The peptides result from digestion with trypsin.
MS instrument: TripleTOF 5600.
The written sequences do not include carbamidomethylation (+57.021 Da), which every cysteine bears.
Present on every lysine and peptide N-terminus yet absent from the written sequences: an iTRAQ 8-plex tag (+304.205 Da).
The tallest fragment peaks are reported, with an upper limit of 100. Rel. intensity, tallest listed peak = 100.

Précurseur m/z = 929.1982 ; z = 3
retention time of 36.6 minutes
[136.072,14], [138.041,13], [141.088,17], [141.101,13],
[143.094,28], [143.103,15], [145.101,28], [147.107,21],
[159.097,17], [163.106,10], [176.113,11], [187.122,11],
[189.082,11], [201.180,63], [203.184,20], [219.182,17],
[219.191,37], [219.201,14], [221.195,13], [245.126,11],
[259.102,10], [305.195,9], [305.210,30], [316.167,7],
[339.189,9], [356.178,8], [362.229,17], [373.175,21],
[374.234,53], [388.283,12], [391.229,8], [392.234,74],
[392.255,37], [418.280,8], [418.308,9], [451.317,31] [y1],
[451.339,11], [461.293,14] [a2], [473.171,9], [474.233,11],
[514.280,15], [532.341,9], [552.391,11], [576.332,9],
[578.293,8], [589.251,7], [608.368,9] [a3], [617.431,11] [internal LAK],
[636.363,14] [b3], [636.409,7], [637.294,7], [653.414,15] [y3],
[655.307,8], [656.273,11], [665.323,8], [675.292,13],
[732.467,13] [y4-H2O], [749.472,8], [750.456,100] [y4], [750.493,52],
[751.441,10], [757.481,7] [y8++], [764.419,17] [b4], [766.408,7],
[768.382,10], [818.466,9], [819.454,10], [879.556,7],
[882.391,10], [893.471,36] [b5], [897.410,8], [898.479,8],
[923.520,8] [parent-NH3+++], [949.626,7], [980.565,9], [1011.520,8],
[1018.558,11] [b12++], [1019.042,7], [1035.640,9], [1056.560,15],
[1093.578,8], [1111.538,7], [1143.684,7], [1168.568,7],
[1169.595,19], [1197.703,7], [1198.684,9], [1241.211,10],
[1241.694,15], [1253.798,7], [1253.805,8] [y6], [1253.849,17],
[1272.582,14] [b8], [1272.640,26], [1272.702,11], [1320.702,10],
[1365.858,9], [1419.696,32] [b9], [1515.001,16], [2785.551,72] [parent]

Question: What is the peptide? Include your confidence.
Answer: SPFQEYTDFLAKPTTK (confidence 0.99)

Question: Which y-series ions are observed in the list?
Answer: y1, y3, y4, y6 and y8.

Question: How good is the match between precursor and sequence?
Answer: Theory gives m/z 929.1895; the error is then +9.4 ppm.

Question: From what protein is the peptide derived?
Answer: Small ribosomal subunit protein uS5 (Ahy_A02g005645, A0A445E7V8), residues 248 to 263 (other genes whose proteins hold it: 1).